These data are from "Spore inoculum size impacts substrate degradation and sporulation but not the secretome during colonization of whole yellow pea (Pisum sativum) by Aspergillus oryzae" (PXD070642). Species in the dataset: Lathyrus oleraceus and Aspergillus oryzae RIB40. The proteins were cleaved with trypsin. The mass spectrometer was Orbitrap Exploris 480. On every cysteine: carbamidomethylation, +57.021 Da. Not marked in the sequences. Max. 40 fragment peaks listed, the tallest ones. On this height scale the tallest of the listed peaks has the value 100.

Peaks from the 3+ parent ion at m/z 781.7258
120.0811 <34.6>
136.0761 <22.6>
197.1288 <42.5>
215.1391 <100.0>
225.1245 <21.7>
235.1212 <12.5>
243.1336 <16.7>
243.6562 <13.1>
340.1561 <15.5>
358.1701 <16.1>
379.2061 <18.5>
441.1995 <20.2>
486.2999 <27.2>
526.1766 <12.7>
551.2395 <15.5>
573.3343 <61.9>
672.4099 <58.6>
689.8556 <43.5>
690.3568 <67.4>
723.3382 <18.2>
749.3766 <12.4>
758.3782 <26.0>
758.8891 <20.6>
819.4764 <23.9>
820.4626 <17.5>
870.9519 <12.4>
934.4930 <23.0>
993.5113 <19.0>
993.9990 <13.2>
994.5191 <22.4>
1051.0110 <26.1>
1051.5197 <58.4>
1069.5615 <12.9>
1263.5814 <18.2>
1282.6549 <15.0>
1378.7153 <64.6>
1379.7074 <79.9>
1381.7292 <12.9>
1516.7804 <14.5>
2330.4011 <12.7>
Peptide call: ELDTQQIHPPDSYFVSPLTR 90%
Formula: C105H159N27O34 | Precursor mass error: +0.6 ppm | Matched intensity: 76% | Bonds covered: 9 of 19 | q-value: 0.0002 | Organism: Aspergillus oryzae
Ion assignments: 120.0811 (immonium F), 136.0761 (immonium Y), 215.1391 (a2), 225.1245 (b2-H2O), 235.1212 (int HP), 243.1336 (b2), 243.6562 (y4^2), 340.1561 (b3-H2O), 358.1701 (int TQQ), 379.2061 (int QIH), 441.1995 (b4-H2O), 486.2999 (y4), 573.3343 (y5), 672.4099 (y6), 689.8556 (y12^2), 690.3568 (y12^2 13C), 749.3766 (y13-H2O^2), 758.3782 (y13^2), 819.4764 (y7), 993.5113 (y17^2), 1051.0110 (y18^2), 1051.5197 (y18^2 13C), 1069.5615 (y9), 1378.7153 (y12), 1379.7074 (y12 13C)